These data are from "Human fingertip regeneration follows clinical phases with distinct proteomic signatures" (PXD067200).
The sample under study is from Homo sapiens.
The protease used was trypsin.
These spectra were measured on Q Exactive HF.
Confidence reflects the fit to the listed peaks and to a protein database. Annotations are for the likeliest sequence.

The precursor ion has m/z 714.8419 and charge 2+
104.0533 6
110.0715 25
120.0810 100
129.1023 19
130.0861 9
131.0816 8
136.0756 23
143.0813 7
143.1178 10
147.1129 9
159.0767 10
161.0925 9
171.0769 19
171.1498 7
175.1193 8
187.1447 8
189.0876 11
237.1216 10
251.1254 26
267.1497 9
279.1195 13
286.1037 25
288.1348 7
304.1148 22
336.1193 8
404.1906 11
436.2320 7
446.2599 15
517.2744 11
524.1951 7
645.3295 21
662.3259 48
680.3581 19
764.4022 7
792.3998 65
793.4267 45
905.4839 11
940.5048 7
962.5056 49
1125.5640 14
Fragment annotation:
- Imm-F, 120.0810
- y6, 792.3998
- y8, 962.5056
- y11-H2O²⁺, 662.3259
- b3-H2O, 286.1037
- Imm-Y, 136.0756
- b3, 304.1148
- y5, 645.3295
- b2-H2O, 171.0769
- y9, 1125.5640
- y4, 517.2744
- y3, 404.1906
- y7, 905.4839
- b2, 189.0876
- a2, 161.0925
- y1, 175.1193
- int DYG, 336.1193
- b5, 524.1951
Top hit: STDYGIFQINS(fo)R (highly likely, 90%)
Bonds covered: 9 of 11
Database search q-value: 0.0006
Protein match: Lysozyme C (LYZ, P61626)
Residues: 69-80
Species: Homo sapiens